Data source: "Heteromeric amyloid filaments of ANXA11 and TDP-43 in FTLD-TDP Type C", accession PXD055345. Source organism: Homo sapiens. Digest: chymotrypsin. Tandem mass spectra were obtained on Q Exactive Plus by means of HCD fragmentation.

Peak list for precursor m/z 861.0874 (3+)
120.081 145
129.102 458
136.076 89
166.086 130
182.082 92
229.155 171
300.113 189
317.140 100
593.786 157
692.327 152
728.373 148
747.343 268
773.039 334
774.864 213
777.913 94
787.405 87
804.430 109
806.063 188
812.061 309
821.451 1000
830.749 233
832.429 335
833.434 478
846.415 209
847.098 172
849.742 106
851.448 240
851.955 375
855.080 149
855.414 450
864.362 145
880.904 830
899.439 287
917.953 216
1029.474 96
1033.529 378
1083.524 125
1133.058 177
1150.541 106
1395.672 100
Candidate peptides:
  C[+57.0215]RVTTEDPARSFQPDTGRIEVF	probable, 90%
Elemental formula: C110H173N33O37S
Explained intensity: 50%
Protein: Pyruvate carboxylase, mitochondrial (PC, P11498)
Residues: 376-397
Taxon: Homo sapiens
Precursor neutral mass: 2580.240 Da
Labelled peaks:
120.081 145 "immonium F"
129.102 458 "?"
136.076 89 "?"
166.086 130 "y1"
182.082 92 "?"
229.155 171 "?"
300.113 189 "b2-NH3"
317.140 100 "b2"
593.786 157 "b10^2"
692.327 152 "?"
728.373 148 "?"
747.343 268 "b6"
773.039 334 "?"
774.864 213 "b13^2"
777.913 94 "?"
787.405 87 "?"
804.430 109 "y7-NH3"
806.063 188 "?"
812.061 309 "?"
821.451 1000 "y7"
830.749 233 "?"
832.429 335 "?"
833.434 478 "?"
846.415 209 "?"
847.098 172 "?"
849.742 106 "?"
851.448 240 "?"
851.955 375 "?"
855.080 149 "precursor-H2O^3"
855.414 450 "precursor-NH3^3"
864.362 145 "?"
880.904 830 "b15^2"
899.439 287 "?"
917.953 216 "y16^2"
1029.474 96 "b18-NH3^2"
1033.529 378 "y9"
1083.524 125 "y19^2"
1133.058 177 "y20^2"
1150.541 106 "b20-NH3^2"
1395.672 100 "?"